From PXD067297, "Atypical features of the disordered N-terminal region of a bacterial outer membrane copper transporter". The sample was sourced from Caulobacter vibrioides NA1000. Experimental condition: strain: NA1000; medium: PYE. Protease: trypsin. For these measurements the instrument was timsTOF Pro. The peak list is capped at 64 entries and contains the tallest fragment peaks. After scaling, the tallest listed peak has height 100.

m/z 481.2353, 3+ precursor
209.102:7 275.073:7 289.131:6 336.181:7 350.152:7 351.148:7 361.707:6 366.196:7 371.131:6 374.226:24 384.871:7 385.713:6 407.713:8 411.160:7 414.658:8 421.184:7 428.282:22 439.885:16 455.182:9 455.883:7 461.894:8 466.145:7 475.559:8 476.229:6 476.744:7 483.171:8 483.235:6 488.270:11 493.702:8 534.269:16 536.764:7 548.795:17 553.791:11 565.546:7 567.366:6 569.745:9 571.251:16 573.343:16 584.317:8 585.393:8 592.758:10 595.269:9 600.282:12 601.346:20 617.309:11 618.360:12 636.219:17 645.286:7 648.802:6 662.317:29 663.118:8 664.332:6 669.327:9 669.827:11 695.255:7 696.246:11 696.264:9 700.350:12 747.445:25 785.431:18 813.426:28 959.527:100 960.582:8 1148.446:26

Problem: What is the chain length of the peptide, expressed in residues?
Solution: Its length is 12 residues.

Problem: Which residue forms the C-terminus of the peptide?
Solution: That is lysine (K).

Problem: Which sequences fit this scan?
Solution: NC[Carbamidomethyl]AHPDYRPALK
Match probability: 99%

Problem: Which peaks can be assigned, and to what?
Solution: 366.196 y9^3 | 374.226 y6^2 | 428.282 y4 | 455.182 a4 | 466.145 b4-NH3 | 475.559 p-NH3^3 | 483.171 b4 | 548.795 y9^2 | 567.366 y5-NH3 | 584.317 y10^2 | 664.332 y11^2 | 695.255 b6 | 747.445 y6 | 959.527 y8